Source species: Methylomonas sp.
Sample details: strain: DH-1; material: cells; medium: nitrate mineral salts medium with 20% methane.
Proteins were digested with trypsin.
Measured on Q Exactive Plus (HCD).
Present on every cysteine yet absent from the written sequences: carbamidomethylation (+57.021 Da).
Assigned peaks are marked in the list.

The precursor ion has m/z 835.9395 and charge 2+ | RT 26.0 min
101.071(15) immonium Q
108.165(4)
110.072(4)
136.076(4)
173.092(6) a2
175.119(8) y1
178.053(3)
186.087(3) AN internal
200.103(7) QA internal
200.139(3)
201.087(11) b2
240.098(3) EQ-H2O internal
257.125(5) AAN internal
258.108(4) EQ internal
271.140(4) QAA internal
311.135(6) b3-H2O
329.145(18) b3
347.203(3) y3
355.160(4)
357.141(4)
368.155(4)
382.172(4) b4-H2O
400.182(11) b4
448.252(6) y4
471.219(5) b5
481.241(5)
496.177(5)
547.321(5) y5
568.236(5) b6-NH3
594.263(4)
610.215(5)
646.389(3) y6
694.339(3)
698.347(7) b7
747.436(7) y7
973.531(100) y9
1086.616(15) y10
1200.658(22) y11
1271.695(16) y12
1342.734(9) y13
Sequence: AEQAANLPETVVTATR
Match confidence: 99%
Lower-ranked matches: n/a
PTMs: none
Formula: C70H119N21O26
Precursor error: +0.6 ppm
Share of listed intensity explained: 85%
Peptide ends: one end was not made by the enzyme
Residues whose order the peaks leave open: A1-E2, P8-E9, A14-T15